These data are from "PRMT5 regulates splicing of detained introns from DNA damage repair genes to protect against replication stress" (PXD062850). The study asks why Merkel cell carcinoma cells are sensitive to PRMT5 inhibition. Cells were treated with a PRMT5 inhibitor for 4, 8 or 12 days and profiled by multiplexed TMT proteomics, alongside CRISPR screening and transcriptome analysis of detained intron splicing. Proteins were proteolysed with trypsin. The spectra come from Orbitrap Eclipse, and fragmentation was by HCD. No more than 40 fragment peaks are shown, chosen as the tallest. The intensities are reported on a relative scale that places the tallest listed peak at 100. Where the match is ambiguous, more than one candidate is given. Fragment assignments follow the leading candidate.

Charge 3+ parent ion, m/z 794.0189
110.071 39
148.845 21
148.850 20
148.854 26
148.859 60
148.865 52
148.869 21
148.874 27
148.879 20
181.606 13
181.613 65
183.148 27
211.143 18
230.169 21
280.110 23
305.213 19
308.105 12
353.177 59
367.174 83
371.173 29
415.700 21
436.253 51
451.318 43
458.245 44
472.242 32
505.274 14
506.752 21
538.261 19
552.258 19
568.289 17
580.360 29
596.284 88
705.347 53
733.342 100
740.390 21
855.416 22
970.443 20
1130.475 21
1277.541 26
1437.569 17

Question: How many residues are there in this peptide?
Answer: Its length is 13 residues.

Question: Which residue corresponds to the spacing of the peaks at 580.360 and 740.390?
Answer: The gap amounts to 160.030; the matching residue is cysteine (C) with carbamidomethylation at residue mass 160.031.

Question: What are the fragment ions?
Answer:
| m/z | ion |
|---|---|
| 451.318 | y1 +K(+304.21) |
| 580.360 | y2 +E |
| 740.390 | y3 +C(+57.02) |
| 855.416 | y4 +D |
| 970.443 | y5 +D |
| 1130.475 | y6 +C(+57.02) |
| 1277.541 | y7 +F |
| 1437.569 | y8 +C(+57.02) |
| 436.253 | b1 +(+304.21)-M |
| 596.284 | b2 +C(+57.02) |
| 733.342 | b3 +H |
| 367.174 | b3²⁺ |
| 415.700 | b4²⁺ +P |
| 472.242 | b5²⁺ +L |
| 552.258 | b6²⁺ +C(+57.02) |
| 568.289 | a2 |
| 705.347 | a3 |
| 183.148 | internal PL-CO |
| 211.143 | internal PL |
| 280.110 | internal C(+57.02)F-CO |
| 308.105 | internal C(+57.02)F |
| 371.173 | internal PLC(+57.02) |
| 110.071 | immonium H |
| 305.213 | whole tag |

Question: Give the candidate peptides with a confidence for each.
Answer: (+304.21)-MC(+57.02)HPLC(+57.02)FC(+57.02)DDC(+57.02)EK(+304.21), firm

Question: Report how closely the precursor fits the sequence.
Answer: Against the calculated m/z of 794.0218, the error is -3.6 ppm.

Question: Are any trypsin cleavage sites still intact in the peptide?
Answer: Count: 0.

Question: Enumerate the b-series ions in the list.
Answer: b1, b2, b3, b4, b5 and b6.